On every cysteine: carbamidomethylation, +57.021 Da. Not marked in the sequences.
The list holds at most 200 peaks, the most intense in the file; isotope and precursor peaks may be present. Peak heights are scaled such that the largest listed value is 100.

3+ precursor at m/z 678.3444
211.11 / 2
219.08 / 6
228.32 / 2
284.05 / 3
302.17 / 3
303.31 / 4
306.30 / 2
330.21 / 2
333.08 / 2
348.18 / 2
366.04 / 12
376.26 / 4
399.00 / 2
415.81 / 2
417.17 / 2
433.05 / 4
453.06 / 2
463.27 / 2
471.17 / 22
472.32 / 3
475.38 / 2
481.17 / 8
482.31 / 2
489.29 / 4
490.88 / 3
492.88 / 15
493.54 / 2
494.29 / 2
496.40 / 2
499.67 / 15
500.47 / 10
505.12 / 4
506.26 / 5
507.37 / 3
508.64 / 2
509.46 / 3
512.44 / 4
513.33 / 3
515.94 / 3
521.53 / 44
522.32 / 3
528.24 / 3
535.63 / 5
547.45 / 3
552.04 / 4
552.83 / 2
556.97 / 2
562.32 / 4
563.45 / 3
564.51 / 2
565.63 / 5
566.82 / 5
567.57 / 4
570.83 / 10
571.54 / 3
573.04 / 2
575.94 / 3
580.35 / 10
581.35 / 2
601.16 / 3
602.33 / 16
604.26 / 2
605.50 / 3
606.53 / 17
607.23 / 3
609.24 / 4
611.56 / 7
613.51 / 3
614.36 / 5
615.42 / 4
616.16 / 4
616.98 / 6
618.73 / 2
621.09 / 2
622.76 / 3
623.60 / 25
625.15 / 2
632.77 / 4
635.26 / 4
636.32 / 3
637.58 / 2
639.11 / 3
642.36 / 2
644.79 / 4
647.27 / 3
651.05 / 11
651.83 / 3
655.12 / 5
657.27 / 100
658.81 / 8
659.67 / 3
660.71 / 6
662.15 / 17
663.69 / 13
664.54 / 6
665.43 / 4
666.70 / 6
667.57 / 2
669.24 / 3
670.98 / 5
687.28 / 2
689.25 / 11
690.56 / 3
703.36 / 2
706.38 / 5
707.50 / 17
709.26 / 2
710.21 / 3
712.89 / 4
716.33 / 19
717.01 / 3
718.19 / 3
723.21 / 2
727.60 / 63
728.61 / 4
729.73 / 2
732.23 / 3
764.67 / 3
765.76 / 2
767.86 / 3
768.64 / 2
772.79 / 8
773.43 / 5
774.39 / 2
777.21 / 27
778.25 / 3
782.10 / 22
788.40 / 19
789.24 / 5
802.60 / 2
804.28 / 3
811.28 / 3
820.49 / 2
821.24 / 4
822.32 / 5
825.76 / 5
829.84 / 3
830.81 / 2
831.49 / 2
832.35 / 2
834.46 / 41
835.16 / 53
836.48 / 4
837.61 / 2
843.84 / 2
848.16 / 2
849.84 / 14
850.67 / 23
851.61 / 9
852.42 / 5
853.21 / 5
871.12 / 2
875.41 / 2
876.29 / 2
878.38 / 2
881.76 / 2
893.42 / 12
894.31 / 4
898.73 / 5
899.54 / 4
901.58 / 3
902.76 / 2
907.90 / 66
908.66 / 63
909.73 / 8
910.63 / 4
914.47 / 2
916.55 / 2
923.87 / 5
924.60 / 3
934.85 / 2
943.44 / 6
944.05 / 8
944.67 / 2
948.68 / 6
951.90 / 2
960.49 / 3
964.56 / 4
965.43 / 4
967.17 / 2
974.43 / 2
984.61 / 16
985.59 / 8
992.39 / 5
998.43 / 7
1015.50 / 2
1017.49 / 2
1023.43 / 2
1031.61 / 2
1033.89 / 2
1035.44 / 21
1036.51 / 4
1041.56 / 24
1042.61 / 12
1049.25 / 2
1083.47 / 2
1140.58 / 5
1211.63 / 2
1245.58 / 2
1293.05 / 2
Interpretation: M(ox)AFDVIEAVGPGGHFLTQK
Est. probability: 0.99
Modified residues: oxidation on M1; Formula: C92H141N23O27S; Precursor mass error: +1.3 ppm; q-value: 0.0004; Protein match: Methyltransferase (mtgB, A0A5D0WHW4); Taxon: Acetobacterium wieringae; Order not fixed by the main ion series: M1-A2, I6-E7, P11-G12, H14-F15, T17-K19
Labelled peaks: 907.90 = y17++, 727.60 = y14++, 521.53 = y10++, 834.46 = y16++, 777.21 = y15++, 1041.56 = y10+, 471.17 = y4-H2O+, 606.53 = y12++, 602.33 = b12++, 984.61 = y9+, 492.88 = y9++, 366.04 = b3+, 1042.61 = y10+ isotope, 893.42 = b8+, 570.83 = y11++, 580.35 = b5+, 772.79 = b15++, 481.17 = b4+, 985.59 = y9+ isotope, 219.08 = b2+, 822.32 = b7+, 1140.58 = y11+, 992.39 = b9+, 773.43 = y6+, 376.26 = y3+, 489.29 = y4+, 894.31 = b8+ isotope, 581.35 = b5+ isotope, 1211.63 = y12+, 482.31 = b4+ isotope, 774.39 = y6+ isotope

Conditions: Species in the dataset: Acetobacterium wieringae and Anaerotignum neopropionicum DSM 3847. Sample details: strain: Acetobacterium wieringae strain JM + Anaerotignum neopropionicum DSM 3847; material: cell pellet; treatment: carbon monoxide with 20 mM acetate; medium: basal medium with 1 mM formate, 0.1 g/L yeast extract, 20 mM acetate, CO/N2/CO2 (50:30:20) headspace; time: day 15; extract: SDS lysate, in-gel trypsin digest; fraction: gel slice 1. Enzyme used for proteolysis: trypsin. The peptide ions were fragmented by CID; the mass spectrometer was LTQ Orbitrap. Fragments were measured at unit resolution, so match them within 0.5 m/z.